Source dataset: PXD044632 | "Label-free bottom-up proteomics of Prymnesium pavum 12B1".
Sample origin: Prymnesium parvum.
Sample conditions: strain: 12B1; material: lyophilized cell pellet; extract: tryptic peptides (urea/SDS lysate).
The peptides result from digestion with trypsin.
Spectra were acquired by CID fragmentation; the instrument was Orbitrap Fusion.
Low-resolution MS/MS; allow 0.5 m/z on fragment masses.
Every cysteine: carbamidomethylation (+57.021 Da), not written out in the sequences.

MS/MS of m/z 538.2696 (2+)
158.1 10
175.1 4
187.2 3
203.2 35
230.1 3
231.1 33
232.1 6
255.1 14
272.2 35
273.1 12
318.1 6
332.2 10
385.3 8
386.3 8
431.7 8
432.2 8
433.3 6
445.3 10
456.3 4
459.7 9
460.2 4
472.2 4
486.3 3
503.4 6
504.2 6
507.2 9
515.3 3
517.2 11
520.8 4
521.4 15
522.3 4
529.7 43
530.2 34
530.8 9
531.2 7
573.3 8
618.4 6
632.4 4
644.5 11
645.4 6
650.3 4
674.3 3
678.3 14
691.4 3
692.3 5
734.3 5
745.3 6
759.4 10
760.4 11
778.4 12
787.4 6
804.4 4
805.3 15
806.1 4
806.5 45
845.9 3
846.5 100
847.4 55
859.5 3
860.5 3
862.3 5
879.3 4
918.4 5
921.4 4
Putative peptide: SAASDTSALPR
Reliability: 99%
Not ruled out: n/a
Mods: none
Precursor error: -5.5 ppm
Share of listed intensity explained: 47%
Cleavages seen: 8 of 10
Source protein: Tyrosine--tRNA ligase (AB1Y20_001405, A0AB34K7N4)
Species: Prymnesium parvum
Peak assignments:
158.1 10 y1-NH3
175.1 4 y1
187.2 3 unassigned
203.2 35 unassigned
230.1 3 b3
231.1 33 unassigned
232.1 6 unassigned
255.1 14 y2-NH3
272.2 35 y2
273.1 12 unassigned
318.1 6 unassigned
332.2 10 unassigned
385.3 8 y3
386.3 8 unassigned
431.7 8 unassigned
432.2 8 b5
433.3 6 unassigned
445.3 10 unassigned
456.3 4 y4
459.7 9 y9^2+
460.2 4 unassigned
472.2 4 unassigned
486.3 3 unassigned
503.4 6 unassigned
504.2 6 unassigned
507.2 9 unassigned
515.3 3 b6-H2O
517.2 11 unassigned
520.8 4 unassigned
521.4 15 unassigned
522.3 4 unassigned
529.7 43 p-H2O^2+
530.2 34 p-NH3^2+
530.8 9 unassigned
531.2 7 unassigned
573.3 8 unassigned
618.4 6 unassigned
632.4 4 unassigned
644.5 11 y6
645.4 6 unassigned
650.3 4 unassigned
674.3 3 unassigned
678.3 14 unassigned
691.4 3 b8
692.3 5 unassigned
734.3 5 unassigned
745.3 6 unassigned
759.4 10 y7
760.4 11 unassigned
778.4 12 unassigned
787.4 6 unassigned
804.4 4 b9
805.3 15 unassigned
806.1 4 unassigned
806.5 45 unassigned
845.9 3 unassigned
846.5 100 y8
847.4 55 y8 isotope
859.5 3 unassigned
860.5 3 unassigned
862.3 5 unassigned
879.3 4 unassigned
918.4 5 unassigned
921.4 4 unassigned